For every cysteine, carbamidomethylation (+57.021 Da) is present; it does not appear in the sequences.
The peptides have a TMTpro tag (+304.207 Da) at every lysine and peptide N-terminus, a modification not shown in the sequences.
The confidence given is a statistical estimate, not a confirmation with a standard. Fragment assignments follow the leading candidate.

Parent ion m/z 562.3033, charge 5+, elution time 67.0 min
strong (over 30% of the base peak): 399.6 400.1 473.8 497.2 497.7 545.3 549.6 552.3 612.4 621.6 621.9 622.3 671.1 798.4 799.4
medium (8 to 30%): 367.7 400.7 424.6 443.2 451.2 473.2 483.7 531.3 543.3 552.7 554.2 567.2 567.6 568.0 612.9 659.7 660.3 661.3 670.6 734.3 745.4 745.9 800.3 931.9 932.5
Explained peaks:
| m/z | ion |
|---|---|
| 473.2 | y7^2 |
| 483.7 | b3^2 |
| 552.3 | b4^2 |
| 554.2 | y4 |
| 567.6 | b10^3 |
| 621.9 | b11^3 |
| 660.3 | y10^2 |
| 671.1 | b12^3 |
| 745.4 | b8^2 |
| 798.4 | y6 |
| 799.4 | y6+i |
| 931.9 | b11^2 |
Sequences that fit:
1. NKDHPAFAPLYFPM[+15.9949]ELHR (prob. 0.99)
PTMs: oxidation on M14 | Elemental formula: C118[13C]14H197N29[15N]4O32S | Precursor mass error: -2.6 ppm | Intensity explained: 35% | Bonds covered: 7 of 17 | Protein match: Heme oxygenase 2 (HMOX2, P30519) | Residues: 88-105 | Organism: Homo sapiens | Neutral mass: 2806.480 Da

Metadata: organism=Homo sapiens. Recorded for this sample: strain: Ramos; material: cells; extract: streptavidin enrichment of probe-labelled proteins (protein-directed ABPP); method: TMT multiplex, MS3, Orbitrap; multiplexed conditions: DMSO or competitors FWG-1A, FWG-1B, FWG-2A, FWG-2B (50 µM, 3 h) followed by alkyne probes FWG-3A, FWG-3B, FWG-4A, FWG-4B (10 µM, 1 h); fraction: 10. The enzyme used for digestion was trypsin. Fragmentation was done with CID. MS2 resolution: low (0.5 m/z tolerance).